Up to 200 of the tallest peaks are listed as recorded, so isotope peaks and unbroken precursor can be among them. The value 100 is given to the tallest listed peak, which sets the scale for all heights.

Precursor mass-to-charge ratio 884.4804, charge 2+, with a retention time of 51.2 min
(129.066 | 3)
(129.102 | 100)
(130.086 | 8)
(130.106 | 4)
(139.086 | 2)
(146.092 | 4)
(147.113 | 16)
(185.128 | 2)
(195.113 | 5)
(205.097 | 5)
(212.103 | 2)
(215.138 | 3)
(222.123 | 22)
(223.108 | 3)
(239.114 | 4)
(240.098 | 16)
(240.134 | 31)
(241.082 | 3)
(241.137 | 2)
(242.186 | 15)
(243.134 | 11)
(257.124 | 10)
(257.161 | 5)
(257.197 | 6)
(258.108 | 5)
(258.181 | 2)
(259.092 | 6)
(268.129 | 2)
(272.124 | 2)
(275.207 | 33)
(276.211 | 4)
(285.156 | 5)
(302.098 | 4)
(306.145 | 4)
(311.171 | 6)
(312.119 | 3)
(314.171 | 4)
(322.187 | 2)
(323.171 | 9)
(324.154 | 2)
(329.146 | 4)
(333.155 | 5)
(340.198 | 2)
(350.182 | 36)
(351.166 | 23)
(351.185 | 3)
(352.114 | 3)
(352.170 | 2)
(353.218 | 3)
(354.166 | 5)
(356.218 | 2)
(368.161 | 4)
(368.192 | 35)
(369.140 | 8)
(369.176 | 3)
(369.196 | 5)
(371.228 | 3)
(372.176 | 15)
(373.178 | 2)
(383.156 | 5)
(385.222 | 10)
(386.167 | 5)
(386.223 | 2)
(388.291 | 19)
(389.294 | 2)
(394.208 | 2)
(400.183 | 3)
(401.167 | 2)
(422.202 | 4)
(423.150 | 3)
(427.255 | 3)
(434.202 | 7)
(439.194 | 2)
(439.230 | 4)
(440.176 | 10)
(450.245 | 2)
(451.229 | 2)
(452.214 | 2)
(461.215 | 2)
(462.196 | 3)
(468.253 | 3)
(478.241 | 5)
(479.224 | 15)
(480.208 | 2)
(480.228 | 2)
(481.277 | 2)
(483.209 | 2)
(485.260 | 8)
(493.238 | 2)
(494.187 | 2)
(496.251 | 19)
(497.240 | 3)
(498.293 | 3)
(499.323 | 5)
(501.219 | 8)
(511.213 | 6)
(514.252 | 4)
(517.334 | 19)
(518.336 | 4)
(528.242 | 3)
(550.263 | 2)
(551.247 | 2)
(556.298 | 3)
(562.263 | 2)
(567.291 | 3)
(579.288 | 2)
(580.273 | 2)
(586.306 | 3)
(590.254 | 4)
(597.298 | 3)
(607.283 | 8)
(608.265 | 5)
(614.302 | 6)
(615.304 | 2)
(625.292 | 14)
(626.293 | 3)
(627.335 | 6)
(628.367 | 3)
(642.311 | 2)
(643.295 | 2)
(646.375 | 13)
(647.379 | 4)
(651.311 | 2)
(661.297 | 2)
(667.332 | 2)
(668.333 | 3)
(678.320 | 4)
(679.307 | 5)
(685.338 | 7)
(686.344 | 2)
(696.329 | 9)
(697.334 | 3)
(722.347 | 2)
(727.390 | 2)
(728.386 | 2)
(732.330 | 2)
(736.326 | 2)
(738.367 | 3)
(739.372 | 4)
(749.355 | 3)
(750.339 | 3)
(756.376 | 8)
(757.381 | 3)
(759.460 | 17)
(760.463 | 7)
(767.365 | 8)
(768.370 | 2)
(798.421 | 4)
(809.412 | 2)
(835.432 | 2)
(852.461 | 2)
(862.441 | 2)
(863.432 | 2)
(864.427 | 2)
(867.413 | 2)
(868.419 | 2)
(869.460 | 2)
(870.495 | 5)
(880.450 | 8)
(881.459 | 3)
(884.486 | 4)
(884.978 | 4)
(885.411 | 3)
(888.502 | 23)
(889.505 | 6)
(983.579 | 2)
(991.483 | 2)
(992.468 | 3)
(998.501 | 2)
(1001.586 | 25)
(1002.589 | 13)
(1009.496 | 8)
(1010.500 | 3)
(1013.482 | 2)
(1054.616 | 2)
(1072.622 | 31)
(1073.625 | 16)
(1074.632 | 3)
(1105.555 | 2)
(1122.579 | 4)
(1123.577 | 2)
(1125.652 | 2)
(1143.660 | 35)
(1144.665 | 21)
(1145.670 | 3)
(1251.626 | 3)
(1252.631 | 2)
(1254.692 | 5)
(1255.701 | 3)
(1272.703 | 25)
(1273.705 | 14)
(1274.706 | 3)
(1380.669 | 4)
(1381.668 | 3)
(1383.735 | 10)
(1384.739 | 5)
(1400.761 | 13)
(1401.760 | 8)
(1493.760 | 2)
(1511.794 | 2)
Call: (pyro)-QKQQEAALELEELKK
How sure: high
Alternatives: n/a
Monoisotopic mass: 1766.9414 Da | Explained intensity: 79% | Protein's organism: Homo sapiens | Residues whose order the peaks leave open: Q1-K2
Ions assigned:
129.102	y1-H2O
130.086	y1-NH3
130.106	y1-H2O iso1
147.113	y1
185.128	internal AL
215.138	internal LE-CO
222.123	b2-H2O
223.108	b2-NH3
240.098	internal QE-H2O
240.134	b2
241.082	internal EE-H2O
241.137	b2 iso1
242.186	internal LK
243.134	internal LE
257.124	internal QQ
257.161	internal KQ
257.197	y2-H2O
258.108	internal QE
258.181	y2-NH3
259.092	internal EE
272.124	internal EAA
275.207	y2
276.211	y2 iso1
314.171	internal ALE
329.146	internal QEA
340.198	a3
350.182	b3-H2O
351.166	b3-NH3
351.185	b3-H2O iso1
352.170	b3-NH3 iso1
353.218	internal ELK-H2O
354.166	internal ELE-H2O
356.218	internal LEL
368.192	b3
369.196	b3 iso1
371.228	internal ELK
372.176	internal ELE
373.178	internal ELE iso1
385.222	internal KQQ
386.167	internal QQE
386.223	internal KQQ iso1
388.291	y3
389.294	y3 iso1
400.183	internal QEAA
427.255	internal ALEL
468.253	a4
478.241	b4-H2O
479.224	b4-NH3
480.228	b4-NH3 iso1
485.260	internal LELE
496.251	b4
499.323	y4-H2O
501.219	internal ELEE
517.334	y4
518.336	y4 iso1
597.298	a5
607.283	b5-H2O
608.265	b5-NH3
625.292	b5
626.293	b5 iso1
628.367	y5-H2O
646.375	y5
647.379	y5 iso1
668.333	a6
678.320	b6-H2O
679.307	b6-NH3
696.329	b6
697.334	b6 iso1
738.367	b13-H2O++
739.372	a7
749.355	b7-H2O
750.339	b7-NH3
759.460	y6
760.463	y6 iso1
767.365	b7
768.370	b7 iso1
852.461	a8
862.441	b8-H2O
863.432	b8-NH3
870.495	y7-H2O
880.450	b8
881.459	b8 iso1
888.502	y7
889.505	y7 iso1
983.579	y8-H2O
991.483	b9-H2O
992.468	b9-NH3
1001.586	y8
1002.589	y8 iso1
1009.496	b9
1010.500	b9 iso1
1054.616	y9-H2O
1072.622	y9
1073.625	y9 iso1
1074.632	y9 iso2
1105.555	b10-NH3
1122.579	b10
1123.577	b10 iso1
1125.652	y10-H2O
1143.660	y10
1144.665	y10 iso1
1145.670	y10 iso2
1251.626	b11
1252.631	b11 iso1
1254.692	y11-H2O
1255.701	y11-H2O iso1
1272.703	y11
1273.705	y11 iso1
1274.706	y11 iso2
1380.669	b12
1381.668	b12 iso1
1383.735	y12-NH3
1384.739	y12-NH3 iso1
1400.761	y12
1401.760	y12 iso1
1511.794	y13-NH3

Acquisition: The sample was obtained from Homo sapiens. Cleavage enzyme: trypsin. Method used for fragmentation: HCD.